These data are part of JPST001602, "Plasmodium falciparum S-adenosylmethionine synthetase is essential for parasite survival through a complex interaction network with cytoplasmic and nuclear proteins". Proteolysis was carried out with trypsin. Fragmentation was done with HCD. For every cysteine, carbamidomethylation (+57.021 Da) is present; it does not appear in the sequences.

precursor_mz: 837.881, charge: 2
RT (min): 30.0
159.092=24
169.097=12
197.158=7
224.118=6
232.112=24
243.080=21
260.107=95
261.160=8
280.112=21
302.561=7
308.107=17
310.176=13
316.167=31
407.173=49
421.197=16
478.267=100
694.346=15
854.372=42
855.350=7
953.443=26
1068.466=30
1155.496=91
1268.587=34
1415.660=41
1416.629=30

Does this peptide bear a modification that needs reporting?
Nope.

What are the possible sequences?
VCFLSDVCSEPAYK (very strong, 99%)

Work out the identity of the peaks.
int PA 169.097, a2+ 232.112, b2+ 260.107, int FL 261.160, int CF-CO 280.112, int CF 308.107, y2+ 310.176, b3+ 407.173, y4+ 478.267, y6+ 694.346, y7+ 854.372, y8+ 953.443, b9+ 1068.466, y10+ 1155.496, y11+ 1268.587, y12+ 1415.660

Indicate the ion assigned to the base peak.
At m/z 478.267 the ion is y4+, which denotes the last 4 residues (PAYK), charge 1+.